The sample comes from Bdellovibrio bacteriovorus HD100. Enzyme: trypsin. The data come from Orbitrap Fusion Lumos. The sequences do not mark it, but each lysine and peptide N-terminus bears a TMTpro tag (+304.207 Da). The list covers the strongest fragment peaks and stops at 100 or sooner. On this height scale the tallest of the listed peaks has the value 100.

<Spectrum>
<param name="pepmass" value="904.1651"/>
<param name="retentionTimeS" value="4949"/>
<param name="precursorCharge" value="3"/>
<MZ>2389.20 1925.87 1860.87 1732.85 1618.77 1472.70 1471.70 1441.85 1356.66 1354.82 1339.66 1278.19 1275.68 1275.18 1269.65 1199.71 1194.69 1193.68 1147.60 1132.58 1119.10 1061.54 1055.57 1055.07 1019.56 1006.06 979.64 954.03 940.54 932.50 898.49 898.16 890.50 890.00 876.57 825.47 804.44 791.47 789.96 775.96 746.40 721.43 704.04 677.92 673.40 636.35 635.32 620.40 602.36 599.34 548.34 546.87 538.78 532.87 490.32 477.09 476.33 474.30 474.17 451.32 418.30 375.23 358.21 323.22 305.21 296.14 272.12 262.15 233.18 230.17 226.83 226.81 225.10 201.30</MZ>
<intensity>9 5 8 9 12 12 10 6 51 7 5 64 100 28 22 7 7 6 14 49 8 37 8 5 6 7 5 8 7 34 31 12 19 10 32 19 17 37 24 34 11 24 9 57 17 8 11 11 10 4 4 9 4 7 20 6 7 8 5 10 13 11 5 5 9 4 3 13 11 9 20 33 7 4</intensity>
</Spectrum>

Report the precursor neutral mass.
That works out to 2709.473 Da: (m/z − 1.00728) × 3.

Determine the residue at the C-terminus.
It is arginine (R).

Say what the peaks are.
- 262.15: y2 +SR
- 375.23: y3 +I
- 474.30: y4 +V
- 602.36: y5 +Q
- 673.40: y6 +A
- 804.44: y7 +M
- 932.50: y8 +Q
- 1061.54: y9 +E
- 1132.58: y10 +A
- 1269.65: y11 +H
- 635.32: y11^2+
- 1356.66: y12 +S
- 1471.70: y13 +D
- 1618.77: y14 +F
- 1860.87: y16 +EL
- 418.30: b1 +L
- 979.64: b3 +KE
- 490.32: b3^2+
- 546.87: b4^2+ +L
- 620.40: b5^2+ +F
- 1354.82: b6 +D
- 677.92: b6^2+
- 1441.85: b7 +S
- 721.43: b7^2+
- 789.96: b8^2+ +H
- 825.47: b9^2+ +A
- 890.00: b10^2+ +E
- 954.03: b11^2+ +Q
- 1019.56: b12^2+ +M
- 1055.07: b13^2+ +A
- 1119.10: b14^2+ +Q
- 358.21: y3-17
- 898.16: precursor-18^3+
- 898.49: precursor-17^3+
- 225.10: internal-SH
- 296.14: internal-SHA
- 305.21: intact tag
- 890.50: b10^2+ isotope
- 1055.57: b13^2+ isotope
- 1472.70: y13 isotope

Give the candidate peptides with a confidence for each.
LKELFDSHAEQMAQVISR (99%)